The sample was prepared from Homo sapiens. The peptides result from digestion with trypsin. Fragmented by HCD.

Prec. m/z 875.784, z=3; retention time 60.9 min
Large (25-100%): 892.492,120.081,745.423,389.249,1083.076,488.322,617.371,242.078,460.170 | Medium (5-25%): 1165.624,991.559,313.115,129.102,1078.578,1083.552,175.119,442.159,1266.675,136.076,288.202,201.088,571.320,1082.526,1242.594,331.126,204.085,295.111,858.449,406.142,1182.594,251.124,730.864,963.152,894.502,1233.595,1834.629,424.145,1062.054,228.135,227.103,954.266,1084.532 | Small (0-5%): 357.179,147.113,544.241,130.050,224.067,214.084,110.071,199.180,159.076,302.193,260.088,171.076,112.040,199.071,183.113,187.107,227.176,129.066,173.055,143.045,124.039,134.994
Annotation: 175.12 y1 +R; 288.20 y2 +L; 389.25 y3 +T; 488.32 y4 +V; 617.37 y5 +E; 745.42 y6 +Q; 892.49 y7 +F; 991.56 y8 +V; 1078.58 y9 +S; 1165.62 y10 +S; 1266.68 y11 +T; 730.86 b12 2+; 858.45 b15-H2O 2+; 251.12 a2; 187.11 int SV; 228.14 int QV; 357.18 int EQV; 110.07 imm. H; 120.08 imm. F
Best candidate: MFQKLHFEQVATSSVFQEVTLR
Estimated probability: 0.99
Also possible: none found
Mods: none
Elemental formula: C119H185N31O34S
Calculated mass: 2624.3421 Da
Intensity explained: 54%
Protein match: Alpha/beta-tubulin-N-acetyltransferase 9 (NAT9, Q9BTE0)
Neutral mass: 2624.330 Da
Order taken from the database: M1-A11